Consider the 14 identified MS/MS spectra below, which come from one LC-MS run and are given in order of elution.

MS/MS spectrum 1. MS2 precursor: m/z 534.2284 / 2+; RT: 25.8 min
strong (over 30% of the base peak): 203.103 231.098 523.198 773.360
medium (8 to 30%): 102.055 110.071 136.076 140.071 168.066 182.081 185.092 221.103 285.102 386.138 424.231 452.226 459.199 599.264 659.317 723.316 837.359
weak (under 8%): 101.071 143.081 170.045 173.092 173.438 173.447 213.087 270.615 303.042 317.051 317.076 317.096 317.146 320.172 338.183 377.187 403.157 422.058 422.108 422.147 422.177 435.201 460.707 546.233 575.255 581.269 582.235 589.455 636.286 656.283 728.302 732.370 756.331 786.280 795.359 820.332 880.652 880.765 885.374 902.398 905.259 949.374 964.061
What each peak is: E immonium = 102.055; H immonium = 110.071; Y immonium = 136.076; y1 = 182.081; a2 = 203.103; b2-H2O = 213.087; b2 = 231.098; internal HM[Oxidation] = 285.102; a3 = 317.146; internal SLH-H2O = 320.172; internal SLH = 338.183; y3 = 386.138; internal NSLH = 452.226; y4-CH4SO = 459.199; y4 = 523.198; y5 = 636.286; y6-CH4SO = 659.317; y6 = 723.316; y7-CH4SO = 773.360; y7-NH3 = 820.332; y7 = 837.359; y8-CH4SO = 902.398; y8-NH3 = 949.374
Candidates, best first:
1) TENSLHM[Oxidation]GY [0.99]
Error: +3.1 ppm
Residues whose order the peaks leave open: T1-E2, M7-G8

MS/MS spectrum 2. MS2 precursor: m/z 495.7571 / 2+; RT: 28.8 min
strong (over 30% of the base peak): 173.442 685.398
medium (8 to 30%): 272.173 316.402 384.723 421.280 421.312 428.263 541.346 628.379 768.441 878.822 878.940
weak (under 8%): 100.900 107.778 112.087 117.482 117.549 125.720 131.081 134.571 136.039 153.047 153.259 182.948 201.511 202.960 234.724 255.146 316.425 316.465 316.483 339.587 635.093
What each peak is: R-NH3 immonium = 112.087; a2 = 131.081; y2-NH3 = 255.146; y2 = 272.173; y4 = 428.263; y5 = 541.346; y6 = 628.379; y7 = 685.398; y8-CH4SO = 768.441
Candidates, best first:
1) ASM[Oxidation]GSIGVPR [0.99]
Error: +3.3 ppm
Residues whose order the peaks leave open: A1-M3, G7-V8, P9-R10

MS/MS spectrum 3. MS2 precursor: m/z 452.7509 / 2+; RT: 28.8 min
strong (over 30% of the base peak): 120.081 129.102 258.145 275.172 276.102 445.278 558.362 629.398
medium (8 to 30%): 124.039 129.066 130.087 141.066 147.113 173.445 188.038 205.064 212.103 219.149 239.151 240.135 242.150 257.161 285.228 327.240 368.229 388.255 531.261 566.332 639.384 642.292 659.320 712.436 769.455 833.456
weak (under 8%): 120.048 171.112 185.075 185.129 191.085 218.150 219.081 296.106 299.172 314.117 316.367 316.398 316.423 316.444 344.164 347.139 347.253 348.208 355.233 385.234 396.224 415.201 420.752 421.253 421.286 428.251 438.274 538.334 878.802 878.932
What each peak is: b2 = 129.066; y1-H2O = 129.102; y1-NH3 = 130.087; y1 = 147.113; internal LG = 171.112; internal AL = 185.129; internal M[Oxidation]A-CO = 191.085; internal GM[Oxidation] = 205.064; b3-CH4SO = 212.103; internal M[Oxidation]A = 219.081; internal IQ = 242.150; y2-H2O = 257.161; y2-NH3 = 258.145; y2 = 275.172; b3 = 276.102; internal GIQ = 299.172; b4 = 347.139; internal ALGI = 355.233; y3 = 388.255; b5-CH4SO = 396.224; precursor-CH4SO^2+ = 420.752; y4-NH3 = 428.251; y4 = 445.278; y5 = 558.362; b7-CH4SO = 566.332; y6 = 629.398; y7-CH4SO = 712.436; y8-CH4SO = 769.455; y8 = 833.456
Candidates, best first:
1) AGM[Oxidation]ALGIQK [0.99]
Error: +2.7 ppm
Residues whose order the peaks leave open: none

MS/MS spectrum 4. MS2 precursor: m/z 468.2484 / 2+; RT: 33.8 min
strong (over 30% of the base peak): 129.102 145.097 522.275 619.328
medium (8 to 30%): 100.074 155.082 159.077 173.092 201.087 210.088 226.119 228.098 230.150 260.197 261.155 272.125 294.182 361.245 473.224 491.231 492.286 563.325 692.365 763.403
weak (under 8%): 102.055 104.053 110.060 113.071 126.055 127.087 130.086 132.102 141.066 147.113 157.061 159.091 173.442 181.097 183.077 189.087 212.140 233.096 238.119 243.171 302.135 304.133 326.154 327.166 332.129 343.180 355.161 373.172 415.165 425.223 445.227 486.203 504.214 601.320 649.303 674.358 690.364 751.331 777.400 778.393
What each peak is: E immonium = 102.055; M immonium = 104.053; y1 = 132.102; a2 = 145.097; b2-H2O = 155.082; b2 = 173.092; b3-H2O = 226.119; y2-NH3 = 243.171; y2 = 260.197; internal AEA = 272.125; internal TAE = 302.135; internal AMT = 304.133; internal EAM = 332.129; b4-H2O = 355.161; y3 = 361.245; b4 = 373.172; y4 = 492.286; y5 = 563.325; y6-H2O = 674.358; y6 = 692.365; y7 = 763.403
Candidates, best first:
1) ATAEAMTKL [0.99]
Error: +3.1 ppm
Residues whose order the peaks leave open: A1-T2

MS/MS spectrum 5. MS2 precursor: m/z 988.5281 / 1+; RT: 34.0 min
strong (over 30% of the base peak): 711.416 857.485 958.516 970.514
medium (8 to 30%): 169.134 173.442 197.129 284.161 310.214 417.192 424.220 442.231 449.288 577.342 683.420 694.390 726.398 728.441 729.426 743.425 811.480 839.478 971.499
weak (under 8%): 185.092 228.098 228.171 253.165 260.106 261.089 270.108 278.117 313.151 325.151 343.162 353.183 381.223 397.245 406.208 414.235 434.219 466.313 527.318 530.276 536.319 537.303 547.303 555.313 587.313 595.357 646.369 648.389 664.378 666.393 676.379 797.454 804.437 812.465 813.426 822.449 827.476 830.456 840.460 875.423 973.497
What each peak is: internal PV-CO = 169.134; internal SP = 185.092; internal PV = 197.129; y2-H2O = 260.106; y2 = 278.117; internal SPV = 284.161; internal PVL = 310.214; b4-H2O = 325.151; b4 = 343.162; internal SPVL = 397.245; a5 = 414.235; b5-H2O = 424.220; y3 = 434.219; b5 = 442.231; internal PVLR = 466.313; a6 = 527.318; y4-NH3 = 530.276; b6-H2O = 537.303; y4 = 547.303; b6 = 555.313; y5 = 646.369; a7 = 683.420; b7-NH3 = 694.390; b7 = 711.416; y6-NH3 = 726.398; y6 = 743.425; a8 = 811.480; y7-NH3 = 813.426; b8-NH3 = 822.449; y7 = 830.456; b8 = 839.478; precursor-H2O = 970.514; precursor-NH3 = 971.499
Candidates, best first:
1) ASSPVLRQM [0.99]
Error: +3.7 ppm
Residues whose order the peaks leave open: A1-S2

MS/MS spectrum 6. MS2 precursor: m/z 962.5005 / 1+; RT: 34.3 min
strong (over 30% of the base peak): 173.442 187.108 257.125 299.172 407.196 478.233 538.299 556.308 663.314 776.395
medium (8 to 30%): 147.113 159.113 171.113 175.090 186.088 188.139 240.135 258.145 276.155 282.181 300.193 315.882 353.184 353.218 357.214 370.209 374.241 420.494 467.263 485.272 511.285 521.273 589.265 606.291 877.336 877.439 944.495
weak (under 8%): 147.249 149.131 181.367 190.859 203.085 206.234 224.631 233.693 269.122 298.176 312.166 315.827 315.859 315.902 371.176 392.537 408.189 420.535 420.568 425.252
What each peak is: y1 = 147.113; a2 = 159.113; internal LG = 171.113; internal AM-CO = 175.090; internal GQ = 186.088; b2 = 187.108; internal AM = 203.085; internal GQA = 257.125; y2-H2O = 258.145; y2 = 276.155; internal LGQ = 299.172; b3 = 300.193; b4 = 357.214; internal LGQA = 370.209; y3 = 407.196; b5-H2O = 467.263; y4 = 478.233; b5 = 485.272; b6-H2O = 538.299; b6 = 556.308; y5-NH3 = 589.265; y5 = 606.291; y6 = 663.314; y7 = 776.395; precursor-H2O = 944.495
Candidates, best first:
1) SVLGQAMEK [0.99]
Error: +3.1 ppm
Residues whose order the peaks leave open: S1-V2

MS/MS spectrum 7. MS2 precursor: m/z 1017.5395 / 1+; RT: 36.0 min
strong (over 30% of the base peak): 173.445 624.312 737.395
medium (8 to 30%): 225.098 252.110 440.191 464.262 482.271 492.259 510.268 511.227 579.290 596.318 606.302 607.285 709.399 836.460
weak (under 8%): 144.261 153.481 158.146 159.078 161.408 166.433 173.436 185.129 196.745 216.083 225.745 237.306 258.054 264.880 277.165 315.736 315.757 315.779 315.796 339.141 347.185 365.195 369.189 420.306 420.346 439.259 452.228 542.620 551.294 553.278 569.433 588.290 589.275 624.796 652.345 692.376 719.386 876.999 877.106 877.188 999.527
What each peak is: b2 = 185.129; internal SHN = 339.141; internal HNI = 365.195; internal TSHN = 440.191; internal SHNI = 452.228; internal HNIV = 464.262; a5 = 482.271; b5-H2O = 492.259; b5 = 510.268; a6 = 596.318; b6-H2O = 606.302; b6-NH3 = 607.285; b6 = 624.312; a7 = 709.399; b7-H2O = 719.386; b7 = 737.395; b8 = 836.460; precursor-H2O = 999.527
Candidates, best first:
1) IATSHNIVY [0.95]
Error: +3.1 ppm
Residues whose order the peaks leave open: I1-A2, T3-H5

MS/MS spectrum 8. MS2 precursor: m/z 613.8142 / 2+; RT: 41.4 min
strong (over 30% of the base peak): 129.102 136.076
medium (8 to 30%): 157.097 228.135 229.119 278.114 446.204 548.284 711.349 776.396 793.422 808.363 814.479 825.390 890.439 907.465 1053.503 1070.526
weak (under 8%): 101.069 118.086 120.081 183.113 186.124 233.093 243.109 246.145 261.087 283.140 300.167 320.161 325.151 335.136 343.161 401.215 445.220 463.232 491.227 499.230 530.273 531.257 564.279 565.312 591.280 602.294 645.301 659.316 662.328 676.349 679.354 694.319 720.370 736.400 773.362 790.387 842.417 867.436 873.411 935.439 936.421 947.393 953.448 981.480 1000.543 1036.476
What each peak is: y1 = 118.086; F immonium = 120.081; a2 = 129.102; Y immonium = 136.076; b2 = 157.097; internal GK = 186.124; y2-H2O = 228.135; y2-NH3 = 229.119; internal NQ = 243.109; y2 = 246.145; internal YN = 278.114; internal NGK = 300.167; b3 = 320.161; internal YNG = 335.136; y3-NH3 = 343.161; internal NGKT = 401.215; a5 = 463.232; b5 = 491.227; y5-NH3 = 591.280; b6-NH3 = 602.294; b7 = 720.370; y6 = 736.400; y7-NH3 = 776.396; y7 = 793.422; b8 = 867.436; y8-NH3 = 890.439; y8 = 907.465; b9 = 981.480; y9-NH3 = 1053.503; y9 = 1070.526
Candidates, best first:
1) GVYNGKTFNQV [0.99]
Error: +3.8 ppm
Residues whose order the peaks leave open: G1-V2, K6-T7

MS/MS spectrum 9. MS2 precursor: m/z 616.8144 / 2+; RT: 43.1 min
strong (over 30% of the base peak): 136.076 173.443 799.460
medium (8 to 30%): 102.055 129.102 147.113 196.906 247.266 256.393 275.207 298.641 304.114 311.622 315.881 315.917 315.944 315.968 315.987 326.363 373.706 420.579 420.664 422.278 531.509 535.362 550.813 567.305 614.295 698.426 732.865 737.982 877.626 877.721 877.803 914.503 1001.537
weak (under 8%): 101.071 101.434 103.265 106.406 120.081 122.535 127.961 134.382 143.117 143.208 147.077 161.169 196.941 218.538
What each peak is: F immonium = 120.081; y1-H2O = 129.102; Y immonium = 136.076; y1 = 147.113; y2 = 275.207; internal SDT = 304.114; y3 = 422.278; y4 = 535.362; y5 = 698.426; y7 = 914.503; y8 = 1001.537
Candidates, best first:
1) GSSSDTYLFKK [0.99]
Error: +4.7 ppm
Residues whose order the peaks leave open: G1-S3, D5-T6

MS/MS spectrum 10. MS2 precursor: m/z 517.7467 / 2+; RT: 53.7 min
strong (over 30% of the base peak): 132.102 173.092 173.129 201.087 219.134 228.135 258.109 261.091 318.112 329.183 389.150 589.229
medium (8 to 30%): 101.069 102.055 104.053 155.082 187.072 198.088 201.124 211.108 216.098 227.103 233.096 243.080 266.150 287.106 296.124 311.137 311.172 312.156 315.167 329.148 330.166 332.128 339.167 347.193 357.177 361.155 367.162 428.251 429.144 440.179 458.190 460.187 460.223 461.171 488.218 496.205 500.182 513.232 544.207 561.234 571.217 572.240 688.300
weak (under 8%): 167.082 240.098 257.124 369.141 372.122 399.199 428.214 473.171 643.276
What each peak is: E immonium = 102.055; M immonium = 104.053; y1 = 132.102; a2 = 173.092; internal EG = 187.072; internal QS-H2O = 198.088; b2 = 201.087; y2-H2O = 201.124; internal QS = 216.098; y2 = 219.134; internal VQ = 228.135; internal EM-CO = 233.096; internal EGA-H2O = 240.098; internal EM-H2O = 243.080; internal EGA = 258.109; internal EM = 261.091; internal VQS = 315.167; internal MEG = 318.112; y3-H2O = 329.183; y3-NH3 = 330.166; b3 = 332.128; y3 = 347.193; internal EGAV = 357.177; internal MEGA = 389.150; y4-H2O = 428.251; b4 = 461.171; b5-H2O = 500.182; a6 = 561.234; b6-H2O = 571.217; b6 = 589.229; b7 = 688.300
Candidates, best first:
1) AEMEGAVQSI [0.99]
Error: +3.7 ppm
Residues whose order the peaks leave open: A1-E2, G5-A6

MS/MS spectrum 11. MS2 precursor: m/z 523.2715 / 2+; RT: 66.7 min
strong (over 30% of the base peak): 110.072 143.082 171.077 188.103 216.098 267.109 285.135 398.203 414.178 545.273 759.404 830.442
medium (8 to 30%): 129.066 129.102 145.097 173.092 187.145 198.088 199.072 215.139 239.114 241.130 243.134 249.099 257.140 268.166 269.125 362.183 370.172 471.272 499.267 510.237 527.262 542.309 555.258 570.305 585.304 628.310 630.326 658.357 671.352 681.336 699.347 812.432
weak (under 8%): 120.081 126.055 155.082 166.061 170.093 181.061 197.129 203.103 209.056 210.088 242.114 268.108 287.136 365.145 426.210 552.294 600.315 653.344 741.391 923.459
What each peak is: H immonium = 110.072; F immonium = 120.081; internal TA-CO = 145.097; internal TA-H2O = 155.082; internal TA = 173.092; internal TI-CO = 187.145; a2 = 188.103; internal TI-H2O = 197.129; b2-H2O = 198.088; b2-NH3 = 199.072; internal TI = 215.139; b2 = 216.098; internal HE-CO = 239.114; y2-H2O = 243.134; internal HE-H2O = 249.099; internal FH-CO = 257.140; internal HE = 267.109; b3-H2O = 269.125; internal FH = 285.135; b3 = 287.136; b4-H2O = 370.172; y3 = 398.203; internal FHE = 414.178; internal TIFH = 499.267; y4-H2O = 527.262; y4 = 545.273; b6-H2O = 630.326; y5 = 658.357; y6-H2O = 741.391; y6 = 759.404; y7-H2O = 812.432; y7 = 830.442
Candidates, best first:
1) NTATIFHEL [0.99]
Error: +4.2 ppm
Residues whose order the peaks leave open: N1-T2, H7-L9

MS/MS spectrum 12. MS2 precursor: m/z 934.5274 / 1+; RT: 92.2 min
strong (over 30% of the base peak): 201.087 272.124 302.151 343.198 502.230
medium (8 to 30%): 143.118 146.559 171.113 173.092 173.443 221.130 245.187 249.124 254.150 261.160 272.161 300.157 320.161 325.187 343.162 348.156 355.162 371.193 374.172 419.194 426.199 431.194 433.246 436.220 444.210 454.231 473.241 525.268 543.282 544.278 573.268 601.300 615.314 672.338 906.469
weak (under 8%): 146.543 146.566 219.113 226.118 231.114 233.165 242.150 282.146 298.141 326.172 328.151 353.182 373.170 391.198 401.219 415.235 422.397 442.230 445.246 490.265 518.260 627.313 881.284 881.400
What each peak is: a2 = 173.092; b2 = 201.087; internal AVA = 242.150; y2 = 245.187; internal VAT-H2O = 254.150; b3 = 272.124; internal VAT = 272.161; internal EAV-H2O = 282.146; internal EAV = 300.157; internal ATF-H2O = 302.151; internal ATF = 320.161; a4 = 343.198; b4-H2O = 353.182; b4 = 371.193; internal ATFL = 433.246; b5 = 442.230; b6-H2O = 525.268; b6 = 543.282; b7-H2O = 672.338
Candidates, best first:
1) AEAVATFLI [0.99]
Error: +3.2 ppm
Residues whose order the peaks leave open: A1-E2

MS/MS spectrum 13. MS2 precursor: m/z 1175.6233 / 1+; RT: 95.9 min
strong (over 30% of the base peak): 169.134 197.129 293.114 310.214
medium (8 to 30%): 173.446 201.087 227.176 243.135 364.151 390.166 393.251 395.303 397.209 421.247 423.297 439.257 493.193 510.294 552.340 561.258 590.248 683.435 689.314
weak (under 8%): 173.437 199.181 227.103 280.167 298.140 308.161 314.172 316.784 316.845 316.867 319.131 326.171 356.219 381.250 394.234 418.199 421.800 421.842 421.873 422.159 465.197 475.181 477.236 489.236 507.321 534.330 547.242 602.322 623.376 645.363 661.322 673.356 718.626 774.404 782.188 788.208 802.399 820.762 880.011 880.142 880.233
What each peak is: b2 = 201.087; y2-H2O = 243.135; y3-H2O = 356.219; b3 = 364.151; a4 = 465.197; b4 = 493.193; b5 = 590.248; a6 = 661.322; y6 = 683.435; b6 = 689.314; a7 = 774.404; b7 = 802.399
Candidates, best first:
1) AEYEPVLIEI [0.90]
Error: +3.3 ppm
Residues whose order the peaks leave open: A1-E2, I8-I10

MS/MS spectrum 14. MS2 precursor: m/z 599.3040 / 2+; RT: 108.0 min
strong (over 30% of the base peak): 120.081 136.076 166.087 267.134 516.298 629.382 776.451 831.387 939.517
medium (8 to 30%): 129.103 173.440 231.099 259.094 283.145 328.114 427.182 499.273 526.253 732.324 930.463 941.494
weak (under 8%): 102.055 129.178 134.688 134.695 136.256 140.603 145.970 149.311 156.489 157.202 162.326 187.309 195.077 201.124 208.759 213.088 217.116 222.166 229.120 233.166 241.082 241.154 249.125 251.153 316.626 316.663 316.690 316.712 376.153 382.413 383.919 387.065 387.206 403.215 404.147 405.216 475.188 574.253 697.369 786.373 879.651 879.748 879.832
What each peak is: a1 = 102.055; F immonium = 120.081; Y immonium = 136.076; a2 = 231.099; b2-H2O = 241.082; b2 = 259.094; b3-H2O = 404.147; y4-NH3 = 499.273; y4 = 516.298; y5 = 629.382; y6 = 776.451; y7 = 939.517
Candidates, best first:
1) EEYFLPRMI [0.99]
Error: +2.9 ppm
Residues whose order the peaks leave open: P6-I9
Probably mixed in: KEFPDDVVTF (2+), giving y1 = 166.087; y2 = 267.134; b3 = 405.216; b6 = 732.324; b7 = 831.387; b8 = 930.463

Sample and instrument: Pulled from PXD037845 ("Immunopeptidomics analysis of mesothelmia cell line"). The biological source of the sample is Homo sapiens. HLA class I immunopeptidome of a patient-derived epithelioid mesothelioma cell line, explored to find candidate tumor antigens (cancer testis antigens, endogenous retrovirus-derived and modified peptides) for vaccines. HLA-I peptides were immunoprecipitated from one cell line and fractionated into 10 pooled RP-HPLC fractions, each analysed by LC-MS/MS. Cryomilled cells lysed in IGEPAL buffer; HLA-I complexes captured with W6/32 antibody, eluted with 10% acetic acid, RP-HPLC fractionated into 48 fractions concatenated to 10; nanoLC C18 Orbitrap Fusion DDA, HCD, no enzyme. The experiment did not involve protease digestion of the sample. Mass spectrometer: Orbitrap Fusion.